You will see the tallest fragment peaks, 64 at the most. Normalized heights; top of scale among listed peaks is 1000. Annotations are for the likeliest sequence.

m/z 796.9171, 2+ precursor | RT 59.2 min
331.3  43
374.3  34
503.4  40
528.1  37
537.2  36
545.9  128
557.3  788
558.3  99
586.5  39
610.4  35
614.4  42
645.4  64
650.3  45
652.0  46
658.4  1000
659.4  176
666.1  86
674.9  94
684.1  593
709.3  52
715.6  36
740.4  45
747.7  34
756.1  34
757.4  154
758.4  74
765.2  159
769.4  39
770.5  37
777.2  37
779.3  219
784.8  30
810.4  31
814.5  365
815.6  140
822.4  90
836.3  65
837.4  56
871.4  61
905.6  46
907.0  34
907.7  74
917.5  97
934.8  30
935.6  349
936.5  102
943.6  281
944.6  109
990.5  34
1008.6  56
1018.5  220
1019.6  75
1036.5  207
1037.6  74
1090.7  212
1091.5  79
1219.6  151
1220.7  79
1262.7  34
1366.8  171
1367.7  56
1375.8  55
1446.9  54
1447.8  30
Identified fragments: 331.3 y3 | 374.3 b3 | 503.4 b4 | 545.9 y10++ | 557.3 y5 | 558.3 y5 M+1 | 610.4 y11++ | 650.3 b5 | 658.4 y6 | 659.4 y6 M+1 | 674.9 y12-H2O++ | 684.1 y12++ | 757.4 y7 | 758.4 y7 M+1 | 779.3 b6 | 814.5 y8 | 815.6 y8 M+1 | 917.5 b8-H2O | 935.6 b8 | 936.5 b8 M+1 | 943.6 y9 | 944.6 y9 M+1 | 1008.6 a9 | 1018.5 b9-H2O | 1036.5 b9 | 1037.6 b9 M+1 | 1090.7 y10 | 1091.5 y10 M+1 | 1219.6 y11 | 1220.7 y11 M+1 | 1262.7 b11 | 1366.8 y12 | 1367.7 y12 M+1 | 1375.8 b12 | 1446.9 b13 | 1447.8 b13 M+1
Interpretation: ILFEM(ox)EGVTPELAK, 99%
Modifications: oxidation on M5
Formula: C72H117N15O23S
Calculated mass: 1591.8167 Da
Precursor error: +1.8 ppm
Matched intensity: 82%
Backbone bonds with an ion: 11 of 13
Stretches of unproven order: P10-E11

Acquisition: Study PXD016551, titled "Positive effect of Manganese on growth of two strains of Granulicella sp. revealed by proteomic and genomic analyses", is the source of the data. The biological material was derived from Granulicella sp. Experimental condition: strain: WH15; genome: CP042596; material: cells (cytosolic protein extract); time: day 4 of growth; medium: PSYL5 medium. Proteolysis was carried out with trypsin. The spectra come from LTQ Orbitrap Velos, and fragmentation was by CID. Fragment m/z values are accurate only to about 0.5.